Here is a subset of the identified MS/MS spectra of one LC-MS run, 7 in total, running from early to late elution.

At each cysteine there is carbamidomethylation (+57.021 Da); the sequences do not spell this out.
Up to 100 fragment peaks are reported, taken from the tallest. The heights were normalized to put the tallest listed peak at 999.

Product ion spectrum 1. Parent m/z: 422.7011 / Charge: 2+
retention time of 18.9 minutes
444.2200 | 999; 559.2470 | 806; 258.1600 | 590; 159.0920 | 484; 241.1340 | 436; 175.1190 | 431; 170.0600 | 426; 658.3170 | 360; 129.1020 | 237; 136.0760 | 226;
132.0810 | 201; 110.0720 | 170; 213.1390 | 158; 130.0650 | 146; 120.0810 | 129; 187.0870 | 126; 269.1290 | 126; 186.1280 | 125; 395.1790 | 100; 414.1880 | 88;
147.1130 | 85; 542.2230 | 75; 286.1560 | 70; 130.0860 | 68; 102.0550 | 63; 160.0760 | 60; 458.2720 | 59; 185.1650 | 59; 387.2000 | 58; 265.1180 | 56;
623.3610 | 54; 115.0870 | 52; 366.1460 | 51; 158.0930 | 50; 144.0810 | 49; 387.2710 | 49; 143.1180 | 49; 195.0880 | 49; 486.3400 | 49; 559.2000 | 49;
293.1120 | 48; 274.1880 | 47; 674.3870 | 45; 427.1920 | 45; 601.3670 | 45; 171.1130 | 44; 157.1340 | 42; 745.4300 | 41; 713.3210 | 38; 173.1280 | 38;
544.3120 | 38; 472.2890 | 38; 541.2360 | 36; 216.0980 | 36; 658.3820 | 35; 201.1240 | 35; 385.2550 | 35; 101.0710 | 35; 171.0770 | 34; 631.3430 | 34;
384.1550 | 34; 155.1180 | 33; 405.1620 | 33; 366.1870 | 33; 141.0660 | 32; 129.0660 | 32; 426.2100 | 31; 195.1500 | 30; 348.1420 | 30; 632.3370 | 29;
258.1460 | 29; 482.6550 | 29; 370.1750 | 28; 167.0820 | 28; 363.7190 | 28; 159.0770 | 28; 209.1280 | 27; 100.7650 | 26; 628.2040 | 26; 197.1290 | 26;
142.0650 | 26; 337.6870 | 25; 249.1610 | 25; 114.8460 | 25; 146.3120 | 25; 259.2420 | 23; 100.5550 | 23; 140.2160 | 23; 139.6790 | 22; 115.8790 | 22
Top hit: WVDGPDR (confidence 0.99)
Formula: C37H53N11O12 | Theoretical neutral mass: 843.3875 Da | Bonds covered: 5 of 6
Matched peaks:
* 444.2200 = y4
* 559.2470 = y5
* 258.1600 = a2
* 159.0920 = Imm-W
* 175.1190 = y1
* 658.3170 = y6
* 414.1880 = prec-NH3^2
* 542.2230 = y5-NH3
* 286.1560 = b2
* 387.2000 = y3
* 158.0930 = y1-NH3
* 427.1920 = y4-NH3
* 541.2360 = y5-H2O
* 426.2100 = y4-H2O
* 370.1750 = y3-NH3

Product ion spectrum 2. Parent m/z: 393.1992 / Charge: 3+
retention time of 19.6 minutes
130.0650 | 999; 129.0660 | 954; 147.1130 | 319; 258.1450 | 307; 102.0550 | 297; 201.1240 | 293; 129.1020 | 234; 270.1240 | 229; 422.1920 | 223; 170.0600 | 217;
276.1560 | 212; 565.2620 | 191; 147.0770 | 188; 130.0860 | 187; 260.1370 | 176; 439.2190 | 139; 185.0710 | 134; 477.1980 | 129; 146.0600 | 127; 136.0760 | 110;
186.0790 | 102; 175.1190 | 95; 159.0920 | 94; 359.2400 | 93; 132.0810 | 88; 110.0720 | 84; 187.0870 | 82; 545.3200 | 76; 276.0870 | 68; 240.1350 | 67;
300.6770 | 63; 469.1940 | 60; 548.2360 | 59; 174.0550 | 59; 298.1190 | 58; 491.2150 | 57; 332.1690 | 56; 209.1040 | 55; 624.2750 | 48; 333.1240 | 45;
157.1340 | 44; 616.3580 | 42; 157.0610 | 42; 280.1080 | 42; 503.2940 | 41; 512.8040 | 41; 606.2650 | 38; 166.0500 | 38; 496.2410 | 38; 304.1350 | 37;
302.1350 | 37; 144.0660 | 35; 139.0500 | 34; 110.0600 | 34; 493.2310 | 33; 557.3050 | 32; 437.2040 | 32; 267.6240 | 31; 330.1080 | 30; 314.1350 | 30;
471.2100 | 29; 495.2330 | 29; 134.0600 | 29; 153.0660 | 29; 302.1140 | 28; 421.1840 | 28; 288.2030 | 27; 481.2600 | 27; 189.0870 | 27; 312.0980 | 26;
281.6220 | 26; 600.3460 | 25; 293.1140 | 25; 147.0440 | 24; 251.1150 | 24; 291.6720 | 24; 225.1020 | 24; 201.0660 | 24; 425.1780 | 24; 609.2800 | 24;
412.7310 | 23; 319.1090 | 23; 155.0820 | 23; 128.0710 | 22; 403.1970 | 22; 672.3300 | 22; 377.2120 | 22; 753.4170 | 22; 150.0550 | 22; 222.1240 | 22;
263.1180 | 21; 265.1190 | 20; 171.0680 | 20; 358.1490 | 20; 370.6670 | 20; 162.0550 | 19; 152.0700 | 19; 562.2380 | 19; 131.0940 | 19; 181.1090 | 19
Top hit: DTHAHAWALR (confidence 0.90)
Formula: C52H76N18O14 | Theoretical neutral mass: 1176.5788 Da | Bonds covered: 8 of 9
Matched peaks:
* 175.1190 = y1
* 159.0920 = Imm-W
* 359.2400 = y3
* 110.0720 = Imm-H
* 545.3200 = y4
* 616.3580 = y5
* 493.2310 = b9-H2O^2
* 288.2030 = y2
* 481.2600 = y8^2
* 189.0870 = a2
* 281.6220 = b5^2
* 425.1780 = b4
* 412.7310 = y7^2
* 377.2120 = y6^2
* 753.4170 = y6
* 562.2380 = b5

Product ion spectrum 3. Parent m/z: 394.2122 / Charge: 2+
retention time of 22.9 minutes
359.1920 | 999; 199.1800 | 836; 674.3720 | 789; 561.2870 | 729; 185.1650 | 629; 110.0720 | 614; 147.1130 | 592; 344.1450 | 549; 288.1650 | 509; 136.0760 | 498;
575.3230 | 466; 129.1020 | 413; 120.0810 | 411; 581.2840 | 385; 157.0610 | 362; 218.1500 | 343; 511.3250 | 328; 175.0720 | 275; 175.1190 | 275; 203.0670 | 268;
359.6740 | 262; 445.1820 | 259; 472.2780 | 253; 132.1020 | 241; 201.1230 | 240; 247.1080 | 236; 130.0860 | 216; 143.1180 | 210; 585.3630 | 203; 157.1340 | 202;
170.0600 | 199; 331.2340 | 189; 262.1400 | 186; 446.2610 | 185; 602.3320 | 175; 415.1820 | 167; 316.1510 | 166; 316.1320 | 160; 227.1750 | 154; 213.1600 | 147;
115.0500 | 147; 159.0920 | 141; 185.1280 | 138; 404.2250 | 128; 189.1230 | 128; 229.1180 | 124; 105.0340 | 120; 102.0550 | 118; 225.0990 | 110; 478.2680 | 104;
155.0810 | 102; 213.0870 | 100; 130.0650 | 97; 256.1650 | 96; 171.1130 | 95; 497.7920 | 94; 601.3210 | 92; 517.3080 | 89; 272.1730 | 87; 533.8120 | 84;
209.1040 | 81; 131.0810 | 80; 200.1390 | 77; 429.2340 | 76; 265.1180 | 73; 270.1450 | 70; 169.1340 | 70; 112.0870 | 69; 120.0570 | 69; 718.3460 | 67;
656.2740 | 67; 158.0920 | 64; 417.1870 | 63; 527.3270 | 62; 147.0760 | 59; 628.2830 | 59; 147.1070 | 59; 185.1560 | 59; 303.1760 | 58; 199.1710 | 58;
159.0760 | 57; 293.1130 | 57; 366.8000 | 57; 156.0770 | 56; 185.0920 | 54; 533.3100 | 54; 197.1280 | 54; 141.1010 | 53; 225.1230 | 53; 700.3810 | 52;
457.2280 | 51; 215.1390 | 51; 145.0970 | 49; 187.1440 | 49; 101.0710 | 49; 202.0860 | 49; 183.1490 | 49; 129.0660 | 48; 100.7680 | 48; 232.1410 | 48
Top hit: SDLLPDK (confidence 0.99)
Formula: C34H58N8O13 | Theoretical neutral mass: 786.4123 Da | Bonds covered: 6 of 6
Matched peaks:
* 359.1920 = y3
* 147.1130 = y1
* 129.1020 = y1-H2O
* 175.0720 = a2
* 203.0670 = b2
* 472.2780 = y4
* 130.0860 = y1-NH3
* 585.3630 = y5
* 262.1400 = y2
* 316.1510 = b3
* 429.2340 = b4
* 700.3810 = y6
Apparently also in the isolation window: IIDDLAK (2+), giving y2 218.1500, b2 227.1750, y3 331.2340, y4 446.2610, b4 457.2280, y5 561.2870, y6 674.3720

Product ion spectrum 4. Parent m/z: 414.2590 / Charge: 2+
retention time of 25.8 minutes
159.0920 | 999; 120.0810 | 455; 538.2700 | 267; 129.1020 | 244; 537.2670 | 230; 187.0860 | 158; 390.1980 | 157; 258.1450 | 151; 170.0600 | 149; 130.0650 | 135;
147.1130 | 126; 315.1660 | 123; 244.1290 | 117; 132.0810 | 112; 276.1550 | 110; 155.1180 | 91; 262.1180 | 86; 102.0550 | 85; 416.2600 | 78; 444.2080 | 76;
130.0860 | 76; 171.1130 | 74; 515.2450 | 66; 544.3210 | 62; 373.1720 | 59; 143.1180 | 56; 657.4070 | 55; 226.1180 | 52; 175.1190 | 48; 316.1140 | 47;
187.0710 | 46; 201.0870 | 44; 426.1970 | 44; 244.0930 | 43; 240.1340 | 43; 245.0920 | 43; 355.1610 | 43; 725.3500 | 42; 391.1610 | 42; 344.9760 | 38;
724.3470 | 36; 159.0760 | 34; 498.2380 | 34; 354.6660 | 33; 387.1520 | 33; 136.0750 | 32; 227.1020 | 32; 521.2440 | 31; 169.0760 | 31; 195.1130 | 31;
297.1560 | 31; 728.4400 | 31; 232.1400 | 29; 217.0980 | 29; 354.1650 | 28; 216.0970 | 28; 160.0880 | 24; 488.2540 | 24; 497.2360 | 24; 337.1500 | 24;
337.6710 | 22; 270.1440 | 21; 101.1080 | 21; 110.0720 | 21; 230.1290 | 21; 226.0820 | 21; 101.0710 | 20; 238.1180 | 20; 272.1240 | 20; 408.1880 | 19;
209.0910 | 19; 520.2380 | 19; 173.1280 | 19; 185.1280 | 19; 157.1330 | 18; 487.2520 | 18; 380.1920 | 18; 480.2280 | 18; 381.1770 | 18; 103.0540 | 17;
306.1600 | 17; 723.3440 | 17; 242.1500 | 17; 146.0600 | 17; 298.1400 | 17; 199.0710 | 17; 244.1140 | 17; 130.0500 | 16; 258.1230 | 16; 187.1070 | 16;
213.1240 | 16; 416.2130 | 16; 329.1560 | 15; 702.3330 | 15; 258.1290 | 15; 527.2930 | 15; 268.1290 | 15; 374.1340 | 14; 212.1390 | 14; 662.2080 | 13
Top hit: VALQAIGR (confidence 0.90)
Formula: C36H66N12O10 | Theoretical neutral mass: 826.5025 Da | Bonds covered: 6 of 7
Matched peaks:
* 416.2600 = y4
* 171.1130 = b2
* 544.3210 = y5
* 143.1180 = a2
* 657.4070 = y6
* 175.1190 = y1
* 728.4400 = y7
* 232.1400 = y2
* 101.0710 = Imm-Q
* 527.2930 = y5-NH3
Apparently also in the isolation window: KDAEAWFNEK (3+), giving y1 147.1130, b2 244.1290, y2 276.1550, b3 315.1660, y3 390.1980, b4 444.2080, b5 515.2450, y4 537.2670, y5 723.3440

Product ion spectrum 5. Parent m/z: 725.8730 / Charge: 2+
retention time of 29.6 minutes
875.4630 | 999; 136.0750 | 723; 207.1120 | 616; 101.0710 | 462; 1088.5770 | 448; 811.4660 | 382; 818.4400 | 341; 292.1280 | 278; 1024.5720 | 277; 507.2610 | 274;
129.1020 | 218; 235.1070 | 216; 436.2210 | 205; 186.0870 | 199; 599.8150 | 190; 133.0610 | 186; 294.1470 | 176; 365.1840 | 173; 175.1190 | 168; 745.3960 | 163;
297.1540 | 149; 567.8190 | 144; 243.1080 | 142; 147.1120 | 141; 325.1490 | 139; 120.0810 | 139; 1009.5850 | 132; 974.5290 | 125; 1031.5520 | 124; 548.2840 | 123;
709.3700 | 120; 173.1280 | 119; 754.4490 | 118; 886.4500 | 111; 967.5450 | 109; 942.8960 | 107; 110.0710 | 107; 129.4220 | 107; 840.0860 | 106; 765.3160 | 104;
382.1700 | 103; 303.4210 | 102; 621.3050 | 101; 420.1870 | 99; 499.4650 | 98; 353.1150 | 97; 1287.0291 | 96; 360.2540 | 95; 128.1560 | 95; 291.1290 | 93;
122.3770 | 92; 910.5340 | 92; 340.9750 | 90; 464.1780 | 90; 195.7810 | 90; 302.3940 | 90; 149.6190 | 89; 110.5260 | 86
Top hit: AYQGGVGPTLAAAM[+15.9949]K (confidence 0.99)
Formula: C63H103N17O20S | Theoretical neutral mass: 1449.7286 Da | Bonds covered: 11 of 14
Matched peaks:
* 875.4630 = y9
* 136.0750 = Imm-Y
* 207.1120 = a2
* 101.0710 = Imm-Q
* 1088.5770 = y12
* 811.4660 = y9-CH4SO
* 818.4400 = y8
* 292.1280 = int(YQ)
* 1024.5720 = y12-CH4SO
* 507.2610 = y5
* 129.1020 = y1-H2O
* 235.1070 = b2
* 436.2210 = y4
* 186.0870 = int(QG)
* 599.8150 = y13-H2O^2
* 294.1470 = y2
* 365.1840 = y3
* 243.1080 = int(QGG)
* 147.1120 = y1
* 974.5290 = y10
* 1031.5520 = y11
* 420.1870 = b4
* 910.5340 = y10-CH4SO

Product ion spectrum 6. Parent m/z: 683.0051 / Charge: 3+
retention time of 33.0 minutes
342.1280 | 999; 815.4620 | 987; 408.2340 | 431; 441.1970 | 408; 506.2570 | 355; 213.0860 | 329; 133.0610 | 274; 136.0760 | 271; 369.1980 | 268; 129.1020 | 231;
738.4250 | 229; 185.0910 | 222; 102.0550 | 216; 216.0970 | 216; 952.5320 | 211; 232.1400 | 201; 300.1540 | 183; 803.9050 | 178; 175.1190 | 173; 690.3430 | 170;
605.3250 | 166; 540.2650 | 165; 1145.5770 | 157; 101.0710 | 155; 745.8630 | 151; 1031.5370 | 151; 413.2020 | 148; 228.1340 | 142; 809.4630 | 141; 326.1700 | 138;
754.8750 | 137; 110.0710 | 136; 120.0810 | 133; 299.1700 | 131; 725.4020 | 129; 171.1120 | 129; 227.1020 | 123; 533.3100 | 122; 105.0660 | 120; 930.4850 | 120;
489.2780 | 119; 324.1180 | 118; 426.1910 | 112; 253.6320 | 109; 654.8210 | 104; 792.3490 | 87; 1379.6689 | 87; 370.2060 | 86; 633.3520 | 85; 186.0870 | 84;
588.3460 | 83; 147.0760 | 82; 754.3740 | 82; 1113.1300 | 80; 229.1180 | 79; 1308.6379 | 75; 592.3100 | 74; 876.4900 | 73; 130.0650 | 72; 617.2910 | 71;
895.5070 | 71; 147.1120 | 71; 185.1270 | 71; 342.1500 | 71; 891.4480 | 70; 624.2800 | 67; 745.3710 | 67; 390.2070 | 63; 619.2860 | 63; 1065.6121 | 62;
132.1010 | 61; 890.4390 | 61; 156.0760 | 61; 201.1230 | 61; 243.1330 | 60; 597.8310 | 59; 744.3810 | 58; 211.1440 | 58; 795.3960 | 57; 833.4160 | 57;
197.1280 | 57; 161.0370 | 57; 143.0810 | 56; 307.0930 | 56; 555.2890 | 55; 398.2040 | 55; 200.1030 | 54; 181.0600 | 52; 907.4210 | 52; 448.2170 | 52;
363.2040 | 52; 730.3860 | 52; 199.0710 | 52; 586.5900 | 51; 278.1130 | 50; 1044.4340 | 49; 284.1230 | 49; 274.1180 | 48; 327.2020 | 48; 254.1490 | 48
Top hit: DPEVVQAYNTDPLVHHGR (confidence 0.99)
Formula: C89H135N27O29 | Theoretical neutral mass: 2045.9919 Da | Bonds covered: 15 of 17
Matched peaks:
* 342.1280 = b3
* 815.4620 = y7
* 408.2340 = y7^2
* 441.1970 = b4
* 506.2570 = y4
* 213.0860 = b2
* 136.0760 = Imm-Y
* 369.1980 = y3
* 185.0910 = a2
* 102.0550 = Imm-E
* 216.0970 = int(NT)
* 232.1400 = y2
* 803.9050 = y14^2
* 175.1190 = y1
* 690.3430 = y12^2
* 605.3250 = y5
* 540.2650 = b5
* 1145.5770 = y10
* 101.0710 = Imm-Q
* 745.8630 = y13-NH3^2
* 1031.5370 = y9
* 413.2020 = a4
* 228.1340 = int(VQ)
* 326.1700 = int(PEV)
* 754.8750 = y13^2 isotope
* 110.0710 = Imm-H
* 299.1700 = int(VQA)
* 227.1020 = int(PE)
* 930.4850 = y8
* 324.1180 = b3-H2O
* 253.6320 = y4^2
* 654.8210 = y11^2
* 1379.6689 = y12
* 754.3740 = y13^2
* 229.1180 = int(EV)
* 1308.6379 = y11
* 745.3710 = y13-H2O^2
* 201.1230 = int(EV-CO)
* 211.1440 = int(PL)
* 795.3960 = y14-NH3^2
* 200.1030 = int(QA)
* 278.1130 = int(YN)
* 327.2020 = int(VVQ)

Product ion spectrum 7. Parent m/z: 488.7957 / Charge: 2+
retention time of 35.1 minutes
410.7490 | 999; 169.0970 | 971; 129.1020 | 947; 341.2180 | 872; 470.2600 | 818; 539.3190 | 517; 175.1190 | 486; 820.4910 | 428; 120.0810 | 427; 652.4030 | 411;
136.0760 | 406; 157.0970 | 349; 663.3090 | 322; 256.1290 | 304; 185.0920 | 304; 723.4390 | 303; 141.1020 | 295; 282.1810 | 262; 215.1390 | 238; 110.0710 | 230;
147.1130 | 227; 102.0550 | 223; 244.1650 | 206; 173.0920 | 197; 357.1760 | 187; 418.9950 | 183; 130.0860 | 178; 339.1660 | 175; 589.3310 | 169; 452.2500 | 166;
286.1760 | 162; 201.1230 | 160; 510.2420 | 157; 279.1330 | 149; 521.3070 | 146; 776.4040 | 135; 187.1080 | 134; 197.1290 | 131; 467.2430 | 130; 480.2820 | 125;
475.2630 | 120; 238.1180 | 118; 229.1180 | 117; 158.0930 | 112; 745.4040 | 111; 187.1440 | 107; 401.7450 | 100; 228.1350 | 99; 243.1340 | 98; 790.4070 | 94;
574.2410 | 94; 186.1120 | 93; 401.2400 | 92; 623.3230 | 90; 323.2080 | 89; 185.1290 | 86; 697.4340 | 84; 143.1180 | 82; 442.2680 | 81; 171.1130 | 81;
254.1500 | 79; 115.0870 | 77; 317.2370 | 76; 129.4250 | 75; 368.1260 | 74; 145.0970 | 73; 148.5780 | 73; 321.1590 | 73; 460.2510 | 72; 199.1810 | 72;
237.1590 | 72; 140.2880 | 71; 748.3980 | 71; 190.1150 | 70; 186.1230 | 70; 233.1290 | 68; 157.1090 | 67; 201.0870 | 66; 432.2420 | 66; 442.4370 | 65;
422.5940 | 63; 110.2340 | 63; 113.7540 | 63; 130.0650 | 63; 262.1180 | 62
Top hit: GVPALPTPPK (confidence 0.99)
Formula: C46H77N11O12 | Theoretical neutral mass: 975.5753 Da | Bonds covered: 8 of 9
Matched peaks:
* 410.7490 = y8^2
* 129.1020 = a2
* 341.2180 = y3
* 539.3190 = y5
* 820.4910 = y8
* 652.4030 = y6
* 157.0970 = b2
* 723.4390 = y7
* 282.1810 = int(PAL)
* 147.1130 = y1
* 244.1650 = y2
* 130.0860 = y1-NH3
* 521.3070 = y5-H2O
* 480.2820 = prec-NH3^2
* 401.7450 = y8-H2O^2
* 323.2080 = y3-H2O
* 442.2680 = y4
* 254.1500 = b3

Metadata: Organisms in this study: Homo sapiens and Mycobacterium tuberculosis H37Rv. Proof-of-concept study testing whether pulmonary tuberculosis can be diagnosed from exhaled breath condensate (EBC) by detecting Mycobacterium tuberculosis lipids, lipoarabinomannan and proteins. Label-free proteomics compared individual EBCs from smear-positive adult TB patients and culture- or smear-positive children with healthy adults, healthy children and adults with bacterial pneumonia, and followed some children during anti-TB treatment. The sample: material: exhaled breath condensate; extract: total protein, trypsin digest. Digestion was done with trypsin. MS/MS acquired on Q Exactive HF-X.